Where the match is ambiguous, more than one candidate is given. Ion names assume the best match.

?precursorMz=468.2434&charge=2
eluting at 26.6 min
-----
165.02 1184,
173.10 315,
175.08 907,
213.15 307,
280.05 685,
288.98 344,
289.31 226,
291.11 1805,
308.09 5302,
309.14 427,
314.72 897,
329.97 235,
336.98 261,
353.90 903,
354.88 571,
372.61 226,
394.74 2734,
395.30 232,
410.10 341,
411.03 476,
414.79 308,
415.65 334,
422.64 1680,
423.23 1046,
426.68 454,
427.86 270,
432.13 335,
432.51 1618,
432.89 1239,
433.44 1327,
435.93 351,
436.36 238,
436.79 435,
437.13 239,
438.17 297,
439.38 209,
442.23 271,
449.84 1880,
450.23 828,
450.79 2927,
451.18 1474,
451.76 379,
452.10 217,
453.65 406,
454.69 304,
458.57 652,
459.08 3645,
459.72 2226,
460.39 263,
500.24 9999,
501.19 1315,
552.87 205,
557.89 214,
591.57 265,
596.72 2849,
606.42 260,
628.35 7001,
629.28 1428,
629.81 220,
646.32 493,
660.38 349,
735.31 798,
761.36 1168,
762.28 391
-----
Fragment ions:
y1 +R: 175.08
y4 +PLD: 500.24
y5 +K: 628.35
y6++ +C[Carbamidomethyl]: 394.74
b2 +FC[Carbamidomethyl]: 308.09
b5 +KPL: 646.32
b6 +D: 761.36
a2: 280.05
y5++ or b5-H2O++: 314.72
precursor-H2O++: 459.08
y4 M+1: 501.19
b6 M+1: 762.28
Shortlist: {"FC[Carbamidomethyl]KPLDR": "95%"}
Modifications: carbamidomethylation on C2 | Elemental formula: C41H66N12O11S | Calculated mass: 934.4695 Da | Precursor error: +3.0 ppm | Matched intensity: 49% | Bond coverage: 5 of 6 | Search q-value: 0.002

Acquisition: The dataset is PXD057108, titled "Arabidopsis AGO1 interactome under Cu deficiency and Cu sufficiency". This one is from Arabidopsis thaliana. The peptides result from digestion with trypsin. Setup: Orbitrap Fusion, CID. Fragment masses are of low resolution, good to about 0.5 m/z.